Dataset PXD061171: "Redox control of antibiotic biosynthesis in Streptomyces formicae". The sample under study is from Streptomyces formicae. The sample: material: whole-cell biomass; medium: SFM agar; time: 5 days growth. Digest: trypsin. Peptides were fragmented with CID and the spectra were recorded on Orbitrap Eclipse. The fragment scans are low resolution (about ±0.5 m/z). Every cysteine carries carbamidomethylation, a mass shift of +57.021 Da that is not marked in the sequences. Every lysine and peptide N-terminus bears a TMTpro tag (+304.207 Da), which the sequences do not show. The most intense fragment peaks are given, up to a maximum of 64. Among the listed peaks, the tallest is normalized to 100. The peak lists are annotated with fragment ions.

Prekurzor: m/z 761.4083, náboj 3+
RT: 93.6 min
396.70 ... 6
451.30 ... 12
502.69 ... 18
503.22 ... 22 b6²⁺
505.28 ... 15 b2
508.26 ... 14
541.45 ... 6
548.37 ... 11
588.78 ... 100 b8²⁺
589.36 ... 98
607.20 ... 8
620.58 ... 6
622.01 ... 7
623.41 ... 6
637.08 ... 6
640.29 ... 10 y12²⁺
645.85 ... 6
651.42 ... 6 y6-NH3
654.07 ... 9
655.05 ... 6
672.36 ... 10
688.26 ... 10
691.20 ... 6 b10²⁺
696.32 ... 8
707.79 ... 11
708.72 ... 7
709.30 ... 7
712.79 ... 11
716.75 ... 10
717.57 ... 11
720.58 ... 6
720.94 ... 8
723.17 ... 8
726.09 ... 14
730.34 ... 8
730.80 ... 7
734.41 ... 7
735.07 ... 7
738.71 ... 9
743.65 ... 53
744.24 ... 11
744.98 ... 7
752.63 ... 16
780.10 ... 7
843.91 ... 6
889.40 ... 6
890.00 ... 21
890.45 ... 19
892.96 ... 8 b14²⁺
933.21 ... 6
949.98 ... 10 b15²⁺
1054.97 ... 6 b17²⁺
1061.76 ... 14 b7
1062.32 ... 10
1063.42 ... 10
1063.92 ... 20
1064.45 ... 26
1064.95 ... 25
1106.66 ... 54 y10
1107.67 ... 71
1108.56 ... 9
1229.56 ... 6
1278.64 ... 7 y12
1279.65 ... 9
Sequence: AELRDDGDGFFSAVLPLR 99%
Modifications: only the fixed ones
Observed mass: 2281.203 Da
Order not fixed by the main ion series: A1-E2, L3-D6, G9-F10, F11-V14, P16-L17